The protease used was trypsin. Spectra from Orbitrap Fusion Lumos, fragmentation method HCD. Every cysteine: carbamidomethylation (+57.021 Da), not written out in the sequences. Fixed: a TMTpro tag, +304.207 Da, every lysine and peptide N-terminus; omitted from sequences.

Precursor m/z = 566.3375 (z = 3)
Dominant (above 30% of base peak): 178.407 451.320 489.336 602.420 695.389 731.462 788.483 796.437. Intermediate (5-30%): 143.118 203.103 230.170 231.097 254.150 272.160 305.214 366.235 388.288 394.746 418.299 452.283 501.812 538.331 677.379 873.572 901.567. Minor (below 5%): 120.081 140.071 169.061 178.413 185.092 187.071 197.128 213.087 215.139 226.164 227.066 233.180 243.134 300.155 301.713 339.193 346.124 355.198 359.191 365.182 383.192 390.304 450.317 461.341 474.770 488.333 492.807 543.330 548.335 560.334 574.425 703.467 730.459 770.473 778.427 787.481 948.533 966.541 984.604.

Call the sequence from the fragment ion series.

Precursor m/z 566.3375 at 3+ works out to 1695.991 Da neutral mass.

In the y series, reading runs from the C-terminus and begins at water plus a proton (19.018):
y1 451.320: +432.302 = K(+304.21)
y3 695.389: +244.069 = maybe D + E, or M(+15.99) + P; order not shown
y4 796.437: +101.048 = T
y6 966.541: +170.104 = maybe A + V, or G + L/I; order not shown
End of the y ladder to MH+: 730.46 = a stretch that the mass alone does not identify

b ladder (N-terminus first), start = proton (1.007):
b1 418.299: +417.292 = L/I with the terminal +304.21
b2 489.336: +71.037 = A
b3 602.420: +113.084 = L/I
b4 731.462: +129.042 = E
b5 788.483: +57.021 = G
b6 901.567: +113.084 = L/I

That gives LALEGLT(244.069 Da)K; these steps do not settle the rest. L stands for leucine or isoleucine, which have the same mass.

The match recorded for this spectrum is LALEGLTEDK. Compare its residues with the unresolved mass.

244.069 Da is ED, whose residues add up to 244.070.
Total: 1695.990 Da calculated, 1695.991 Da from the precursor.

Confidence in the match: almost certain
Fragment matches: 169.061: internal EG-H2O; 187.071: internal EG; 197.128: internal LT-H2O; 203.103: internal TE-CO; 213.087: internal TE-H2O; 215.139: internal LT; 226.164: y1(2+); 231.097: internal TE; 243.134: internal LE; 254.150: internal GLT-H2O; 272.160: internal GLT; 300.155: internal LEG; 305.214: intact tag; 339.193: y3-H2O(2+); 346.124: internal TED; 390.304: a1; 418.299: b1; 451.320: y1; 461.341: a2; 474.770: y6-H2O(2+); 489.336: b2; 548.335: y2-H2O; 560.334: p-H2O(3+); 574.425: a3; 602.420: b3; 677.379: y3-H2O; 695.389: y3; 703.467: a4; 731.462: b4; 770.473: b5-H2O; 778.427: y4-H2O; 788.483: b5; 796.437: y4; 873.572: a6; 901.567: b6; 948.533: y6-H2O; 966.541: y6; 984.604: b7-H2O